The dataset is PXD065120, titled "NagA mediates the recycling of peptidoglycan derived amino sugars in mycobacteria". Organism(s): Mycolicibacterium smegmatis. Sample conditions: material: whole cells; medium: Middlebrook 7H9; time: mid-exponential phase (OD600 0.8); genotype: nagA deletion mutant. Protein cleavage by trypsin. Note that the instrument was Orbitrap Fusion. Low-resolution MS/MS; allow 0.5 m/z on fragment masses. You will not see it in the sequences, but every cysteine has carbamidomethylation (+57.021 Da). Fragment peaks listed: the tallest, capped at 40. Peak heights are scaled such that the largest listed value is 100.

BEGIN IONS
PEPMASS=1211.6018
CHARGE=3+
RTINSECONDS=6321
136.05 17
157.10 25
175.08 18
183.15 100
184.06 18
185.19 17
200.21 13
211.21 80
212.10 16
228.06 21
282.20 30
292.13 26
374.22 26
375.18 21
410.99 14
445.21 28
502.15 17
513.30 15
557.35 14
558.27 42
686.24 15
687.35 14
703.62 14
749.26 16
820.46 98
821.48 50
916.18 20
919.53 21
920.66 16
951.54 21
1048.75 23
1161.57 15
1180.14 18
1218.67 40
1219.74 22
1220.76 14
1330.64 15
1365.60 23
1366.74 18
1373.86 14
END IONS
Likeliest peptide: ALPIYQTTSYTFDDTSHAAALFGLEVPGNIYTR (confidence 0.90)
Modifications: none | Share of listed intensity explained: 47% | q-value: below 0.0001 | Protein: O-acetylhomoserine sulfhydrylase (MSMEG_1652, A0QSZ1) | Position in protein: 31-63 | Taxon: Mycolicibacterium smegmatis | Neutral mass: 3631.784 Da
Peaks accounted for:
- imm Y, 136.05
- y1-H2O or a2, 157.10
- y1, 175.08
- b3, 282.20
- y7++, 410.99
- b5, 558.27
- y7, 820.46
- y7 isotope, 821.48
- y25+++, 916.18
- y8, 919.53
- y8 isotope, 920.66
- y9, 1048.75
- y10, 1161.57
- y11, 1218.67
- y11 isotope, 1219.74
- y12, 1365.60
- y12 isotope, 1366.74